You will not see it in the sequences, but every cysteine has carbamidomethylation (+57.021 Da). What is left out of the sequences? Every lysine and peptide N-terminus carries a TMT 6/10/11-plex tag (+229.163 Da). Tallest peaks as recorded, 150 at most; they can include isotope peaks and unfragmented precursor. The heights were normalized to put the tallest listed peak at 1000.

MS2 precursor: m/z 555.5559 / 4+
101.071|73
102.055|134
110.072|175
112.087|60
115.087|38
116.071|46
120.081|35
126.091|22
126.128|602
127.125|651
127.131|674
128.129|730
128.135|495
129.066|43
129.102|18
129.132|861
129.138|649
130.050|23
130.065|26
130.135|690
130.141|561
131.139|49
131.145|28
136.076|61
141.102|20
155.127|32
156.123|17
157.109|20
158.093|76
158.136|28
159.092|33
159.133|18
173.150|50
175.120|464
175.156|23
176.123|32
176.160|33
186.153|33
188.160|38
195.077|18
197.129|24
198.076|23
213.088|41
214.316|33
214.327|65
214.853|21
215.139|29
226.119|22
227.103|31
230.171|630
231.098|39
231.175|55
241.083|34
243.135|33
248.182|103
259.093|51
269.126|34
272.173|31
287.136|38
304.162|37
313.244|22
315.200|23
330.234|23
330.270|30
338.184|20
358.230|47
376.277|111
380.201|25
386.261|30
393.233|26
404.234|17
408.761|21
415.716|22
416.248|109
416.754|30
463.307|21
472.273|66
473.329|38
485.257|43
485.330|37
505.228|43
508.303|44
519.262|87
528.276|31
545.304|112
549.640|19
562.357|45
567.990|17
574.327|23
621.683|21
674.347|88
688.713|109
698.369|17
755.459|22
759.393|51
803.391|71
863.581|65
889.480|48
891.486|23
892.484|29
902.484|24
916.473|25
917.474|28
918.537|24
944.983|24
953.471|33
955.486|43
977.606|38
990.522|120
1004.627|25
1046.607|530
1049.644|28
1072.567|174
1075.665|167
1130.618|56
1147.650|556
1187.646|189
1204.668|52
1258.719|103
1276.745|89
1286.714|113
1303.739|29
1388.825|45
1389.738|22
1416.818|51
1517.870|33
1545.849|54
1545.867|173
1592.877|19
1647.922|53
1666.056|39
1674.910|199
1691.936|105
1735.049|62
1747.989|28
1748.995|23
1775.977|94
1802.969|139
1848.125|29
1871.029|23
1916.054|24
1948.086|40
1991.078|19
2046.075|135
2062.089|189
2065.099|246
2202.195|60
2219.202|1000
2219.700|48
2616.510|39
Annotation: 175.120 y1 +R, 304.162 y2 +E, 545.304 y4 +QI, 674.347 y5 +E, 803.391 y6 +E, 916.473 y7 +L, 1072.567 y9 +GV, 404.234 b2 +SS, 519.262 b3 +D, 338.184 b4^2 +R, 1147.650 b6 +KD, 574.327 b6^2, 1204.668 b7 +G, 1303.739 b8 +V, 1416.818 b9 +L, 1545.867 b10 +E, 1674.910 b11 +E, 1802.969 b12 +Q, 1916.054 b13 +I, 157.109 y1-H2O, 158.093 y1-NH3, 287.136 y2-NH3, 528.276 y4-NH3, 508.303 b5-NH3^2, 1130.618 b6-NH3, 1187.646 b7-NH3, 1286.714 b8-NH3, 1388.825 a9, 1517.870 a10, 2219.202 p, 101.071 Imm-Q, 102.055 Imm-E, 112.087 Imm-R-NH3, 230.171 tag ion, 126.128 tag reporter, 127.125 tag reporter, 127.131 tag reporter, 128.129 tag reporter, 128.135 tag reporter, 129.132 tag reporter, 129.138 tag reporter, 130.135 tag reporter, 130.141 tag reporter, 131.139 tag reporter, 131.145 tag reporter, 176.123 y1 13C, 231.175 tag ion 13C, 917.474 y7 13C
Proposed sequence: SSDRKDGVLEEQIER
Confidence in the match: near certain, 99%
Calculated mass: 2218.1959 Da
Matched intensity: 68%
Taxon: Homo sapiens
Measured neutral mass: 2218.194 Da

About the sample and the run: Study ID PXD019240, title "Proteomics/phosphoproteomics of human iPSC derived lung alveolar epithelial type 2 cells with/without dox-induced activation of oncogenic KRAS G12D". Sample source (organism): Homo sapiens. Sample conditions: strain: iPSC line with NKX2-1 GFP and SFTPC tdTomato reporters; material: iPSC-derived alveolar epithelial type 2 cells; genotype: doxycycline-inducible KRAS G12D in AAVS1; extract: whole proteome; tmt mix: doxycycline vs vehicle. Digestion: trypsin. The instrument used was Q Exactive HF-X. Charge deconvolution was applied to those fragments whose charge was readable.